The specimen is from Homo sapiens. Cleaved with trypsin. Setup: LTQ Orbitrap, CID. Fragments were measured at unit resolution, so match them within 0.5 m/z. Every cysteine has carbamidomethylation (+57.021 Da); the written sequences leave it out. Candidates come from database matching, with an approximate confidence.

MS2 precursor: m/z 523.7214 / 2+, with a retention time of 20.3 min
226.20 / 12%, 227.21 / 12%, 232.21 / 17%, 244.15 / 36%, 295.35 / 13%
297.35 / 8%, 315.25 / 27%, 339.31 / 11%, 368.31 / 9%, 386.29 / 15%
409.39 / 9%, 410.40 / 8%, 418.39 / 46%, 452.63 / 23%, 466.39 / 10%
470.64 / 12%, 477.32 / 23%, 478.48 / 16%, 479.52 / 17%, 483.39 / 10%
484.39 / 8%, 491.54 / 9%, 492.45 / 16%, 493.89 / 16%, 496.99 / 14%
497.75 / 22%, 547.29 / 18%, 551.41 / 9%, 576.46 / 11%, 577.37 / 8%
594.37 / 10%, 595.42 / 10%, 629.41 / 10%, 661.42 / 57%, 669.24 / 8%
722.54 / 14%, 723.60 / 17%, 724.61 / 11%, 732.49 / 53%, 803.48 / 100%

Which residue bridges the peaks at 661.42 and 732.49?
Between the peaks lies a gap of 71.07, matching alanine (A), for which the residue mass is 71.04.

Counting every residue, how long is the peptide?
Residue count: 9.

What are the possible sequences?
DQAANEWGR - firm

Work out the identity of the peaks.
226.20  b2-H2O
232.21  y2
244.15  b2
297.35  b3-H2O
315.25  b3
368.31  b4-H2O
386.29  b4
418.39  y3
466.39  y8(2+)
547.29  y4
629.41  b6
661.42  y5
732.49  y6
803.48  y7